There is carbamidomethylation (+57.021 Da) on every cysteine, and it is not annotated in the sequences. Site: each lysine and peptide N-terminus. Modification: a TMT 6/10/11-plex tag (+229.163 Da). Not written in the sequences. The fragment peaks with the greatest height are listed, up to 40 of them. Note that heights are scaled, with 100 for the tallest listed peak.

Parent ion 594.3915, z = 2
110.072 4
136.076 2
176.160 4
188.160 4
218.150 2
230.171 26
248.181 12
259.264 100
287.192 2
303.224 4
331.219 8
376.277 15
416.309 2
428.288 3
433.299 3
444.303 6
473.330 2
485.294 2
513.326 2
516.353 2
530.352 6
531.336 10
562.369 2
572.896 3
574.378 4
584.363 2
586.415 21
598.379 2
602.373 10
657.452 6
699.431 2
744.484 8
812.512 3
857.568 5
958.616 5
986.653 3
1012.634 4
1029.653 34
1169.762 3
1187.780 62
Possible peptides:
#1 TISAPLK (0.99)
Modified residues: only the fixed ones; Elemental formula: C49[13C]8H100N10[15N]2O14; Precursor mass error: -0.6 ppm; Source protein: Ribose import binding protein RbsB (rbsB, P36949)
Explained peaks:
| m/z | ion |
|---|---|
| 1187.780 | precursor |
| 230.171 | whole tag |
| 586.415 | y3 |
| 376.277 | y1 |
| 602.373 | b4 |
| 531.336 | b3 |
| 331.219 | b1 |
| 744.484 | y5 |
| 657.452 | y4 |
| 444.303 | b2 |
| 857.568 | y6 |
| 303.224 | a1 |
| 574.378 | a4 |
| 812.512 | b6 |
| 584.363 | b4-H2O |
| 416.309 | a2 |
| 699.431 | b5 |
| 513.326 | b3-H2O |

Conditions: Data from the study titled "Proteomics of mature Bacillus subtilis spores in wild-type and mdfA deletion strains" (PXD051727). In terms of species, the sample is from Bacillus subtilis PY79. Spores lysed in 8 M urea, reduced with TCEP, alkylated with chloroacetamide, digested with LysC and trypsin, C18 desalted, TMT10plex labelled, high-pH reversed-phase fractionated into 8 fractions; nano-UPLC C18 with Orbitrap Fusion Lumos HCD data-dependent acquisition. Sample conditions: strain: PY79; material: mature spores; extract: high pH reversed-phase peptide fraction; fraction: 6. Protein cleavage by trypsin.